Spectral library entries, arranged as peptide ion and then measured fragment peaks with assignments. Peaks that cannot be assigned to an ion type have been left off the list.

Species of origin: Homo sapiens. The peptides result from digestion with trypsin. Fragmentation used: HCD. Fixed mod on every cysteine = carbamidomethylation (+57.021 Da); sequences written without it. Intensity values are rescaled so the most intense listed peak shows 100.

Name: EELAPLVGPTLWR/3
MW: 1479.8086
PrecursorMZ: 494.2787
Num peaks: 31
127.087 9 internal GP-CO
155.082 5 internal GP
175.119 14 y1+
183.150 32 internal PL-CO
211.145 24 internal PL
231.098 4 a2+
241.082 5 b2-H2O+
256.129 5 internal GPT
259.093 13 b2+
279.163 8 y4-H2O++
282.182 6 internal LAP
310.213 5 internal PLV
336.696 39 y5++
344.173 4 y2-NH3+
354.167 34 b3-H2O+
356.200 5 y6-H2O++
361.199 19 y2+
372.178 12 b3+
425.205 21 b4-H2O+
443.216 20 b4+
474.285 26 y3+
512.276 5 a5+
540.266 14 b5+
575.332 38 y4+
625.356 4 a6+
653.348 21 b6+
672.384 59 y5+
711.397 9 y6-H2O+
729.405 100 y6+
810.465 4 y7-H2O+
828.472 23 y7+
Assignment confidence: 0.99

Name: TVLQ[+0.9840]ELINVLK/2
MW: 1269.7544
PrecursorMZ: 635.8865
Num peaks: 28
201.123 53 b2+
215.139 17 internal LQ[+0.9840]-CO
228.134 2 internal IN
242.187 2 y2-H2O+
243.134 22 internal LQ[+0.9840]
259.094 2 internal Q[+0.9840]E
260.196 7 y2+
296.198 2 b3-H2O+
314.206 9 b3+
327.203 3 internal INV
354.166 2 internal LQ[+0.9840]E-H2O
359.264 5 y3+
372.176 11 internal LQ[+0.9840]E
440.289 3 internal LINV
443.250 2 b4+
473.308 23 y4+
485.261 6 internal LQ[+0.9840]EL
526.818 2 y9-H2O++
554.279 5 b5-H2O+
586.393 20 y5+
667.366 6 b6-H2O+
699.476 23 y6+
780.442 2 b7-H2O+
810.509 2 y7-H2O+
828.518 55 y7+
939.543 9 y8-H2O+
957.561 58 y8+
1070.644 100 y9+
Assignment confidence: 0.99

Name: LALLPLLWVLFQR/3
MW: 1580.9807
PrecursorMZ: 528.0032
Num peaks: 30
120.081 6 immonium F
157.134 14 a2+
159.092 65 immonium W
175.119 17 y1+
183.149 16 internal LP-CO
185.129 22 b2+
211.144 26 internal LP
286.152 14 y2-NH3+
298.213 29 b3+
300.171 6 internal LW
303.178 11 y2+
324.228 25 internal LLP
383.302 7 a4+
395.265 12 internal ALLP
411.296 12 b4+
433.219 7 y3-NH3+
437.312 8 internal LLPL
450.246 58 y3+
480.358 7 a5+
508.350 26 b5+
510.304 9 internal PLLW
546.304 5 y4-NH3+
563.331 100 y4+
593.439 7 a6+
621.434 26 b6+
662.399 67 y5+
734.517 9 b7+
848.477 48 y6+
961.562 15 y7+
1171.699 7 y9+
Assignment confidence: 0.99

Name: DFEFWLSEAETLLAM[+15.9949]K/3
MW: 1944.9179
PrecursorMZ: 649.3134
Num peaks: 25
147.112 10 y1+
159.091 26 immonium W
201.087 8 internal EA
217.081 10 internal SE
235.108 100 a2+
263.103 35 b2+
277.119 13 y2-NH3+
294.149 15 y2+
306.160 10 internal FW-CO
334.154 14 internal FW
365.186 33 y3+
392.145 36 b3+
414.272 15 y4-CH4SO+
478.270 32 y4+
539.214 16 b4+
591.351 20 y5+
628.407 17 y6-CH4SO+
692.402 29 y6+
725.294 12 b5+
821.442 24 y7+
828.479 10 y8-CH4SO+
892.483 22 y8+
1044.551 11 y10-CH4SO+
1090.547 9 y10-H2O+
1108.557 21 y10+
Assignment confidence: 0.99